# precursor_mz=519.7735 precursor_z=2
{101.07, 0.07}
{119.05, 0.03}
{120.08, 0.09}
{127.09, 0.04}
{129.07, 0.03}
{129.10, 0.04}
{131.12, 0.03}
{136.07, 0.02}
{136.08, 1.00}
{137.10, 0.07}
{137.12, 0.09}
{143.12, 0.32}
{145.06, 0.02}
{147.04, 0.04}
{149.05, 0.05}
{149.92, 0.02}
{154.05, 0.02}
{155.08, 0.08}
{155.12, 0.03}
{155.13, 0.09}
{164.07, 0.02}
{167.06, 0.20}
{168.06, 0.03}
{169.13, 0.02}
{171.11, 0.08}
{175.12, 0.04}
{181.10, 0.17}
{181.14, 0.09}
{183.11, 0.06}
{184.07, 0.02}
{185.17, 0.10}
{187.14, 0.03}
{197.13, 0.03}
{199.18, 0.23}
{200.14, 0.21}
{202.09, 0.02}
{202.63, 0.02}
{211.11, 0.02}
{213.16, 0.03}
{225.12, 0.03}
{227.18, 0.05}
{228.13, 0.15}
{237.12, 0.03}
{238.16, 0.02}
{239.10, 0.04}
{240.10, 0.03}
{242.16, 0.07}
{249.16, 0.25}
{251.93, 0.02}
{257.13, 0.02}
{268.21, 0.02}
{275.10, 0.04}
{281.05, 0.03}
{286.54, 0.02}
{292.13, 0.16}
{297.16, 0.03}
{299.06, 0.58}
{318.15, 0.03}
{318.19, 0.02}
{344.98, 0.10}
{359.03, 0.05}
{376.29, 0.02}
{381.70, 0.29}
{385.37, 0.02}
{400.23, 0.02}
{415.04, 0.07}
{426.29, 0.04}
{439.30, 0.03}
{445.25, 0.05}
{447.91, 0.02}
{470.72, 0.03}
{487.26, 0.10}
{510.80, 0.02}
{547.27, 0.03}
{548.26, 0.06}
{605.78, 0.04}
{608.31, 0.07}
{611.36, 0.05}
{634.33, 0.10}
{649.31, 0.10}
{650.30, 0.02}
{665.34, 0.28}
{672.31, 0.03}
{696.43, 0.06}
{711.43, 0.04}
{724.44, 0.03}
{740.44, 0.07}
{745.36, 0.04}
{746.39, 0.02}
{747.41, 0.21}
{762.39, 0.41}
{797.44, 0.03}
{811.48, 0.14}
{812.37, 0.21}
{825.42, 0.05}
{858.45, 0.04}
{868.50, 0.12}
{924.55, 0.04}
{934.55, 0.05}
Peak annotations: 101.07 -> immonium Q | 120.08 -> immonium F | 136.08 -> immonium Y | 137.12 -> y1-H2O | 155.13 -> y1 | 242.16 -> y2 | 275.10 -> b2-NH3 | 292.13 -> b2 | 400.23 -> y4 | 487.26 -> y5 | 634.33 -> y6 | 747.41 -> y7 | 858.45 -> y8-NH3
Top candidate: YQIFSGTSK[Label:13C(6)15N(2)] (prob. 80%)

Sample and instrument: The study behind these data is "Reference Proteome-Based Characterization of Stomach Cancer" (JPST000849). Origin (species): Homo sapiens. Conditions of this sample: strain: MKN-74; material: cells; health: stomach cancer; fraction: fraction 7. Protein digestion was performed with trypsin. MS instrument: Q Exactive | fragmentation: HCD.